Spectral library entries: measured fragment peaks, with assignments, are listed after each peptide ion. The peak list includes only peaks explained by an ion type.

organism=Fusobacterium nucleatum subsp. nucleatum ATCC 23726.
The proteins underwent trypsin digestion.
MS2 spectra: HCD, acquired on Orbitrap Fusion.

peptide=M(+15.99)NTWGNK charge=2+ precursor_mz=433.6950
moz 129.102, intensity 100, assignment y1-H2O
moz 130.086, intensity 22, assignment y1-NH3
moz 147.113, intensity 38, assignment y1
moz 159.092, intensity 15, assignment immonium W
moz 198.088, intensity 10, assignment b2-CH4SO
moz 245.061, intensity 8, assignment b2-NH3
moz 261.154, intensity 14, assignment y2
moz 262.084, intensity 17, assignment b2
moz 301.152, intensity 6, assignment y3-NH3
moz 318.177, intensity 49, assignment y3
moz 363.133, intensity 6, assignment b3
moz 504.259, intensity 28, assignment y4
moz 605.309, intensity 15, assignment y5
moz 719.354, intensity 7, assignment y6
Estimated confidence: 99%

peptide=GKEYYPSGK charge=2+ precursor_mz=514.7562
moz 129.102, intensity 98, assignment y1-H2O
moz 130.086, intensity 4, assignment y1-NH3
moz 136.075, intensity 9, assignment immonium Y
moz 147.112, intensity 7, assignment y1
moz 169.096, intensity 9, assignment b2-NH3
moz 185.091, intensity 3, assignment PS internal
moz 186.123, intensity 36, assignment b2
moz 204.133, intensity 17, assignment y2
moz 265.117, intensity 3, assignment EY-CO internal
moz 273.156, intensity 3, assignment y3-H2O
moz 291.167, intensity 10, assignment y3
moz 293.114, intensity 6, assignment EY internal
moz 297.157, intensity 9, assignment b3-H2O
moz 315.166, intensity 12, assignment b3
moz 348.155, intensity 3, assignment YPS internal
moz 370.209, intensity 12, assignment y4-H2O
moz 388.220, intensity 100, assignment y4
moz 456.178, intensity 3, assignment EYY internal
moz 478.232, intensity 3, assignment b4
moz 533.264, intensity 3, assignment y5-H2O
moz 551.284, intensity 22, assignment y5
moz 641.303, intensity 3, assignment b5
moz 714.350, intensity 17, assignment y6
moz 825.379, intensity 10, assignment b7
moz 843.393, intensity 28, assignment y7
Estimated confidence: 99%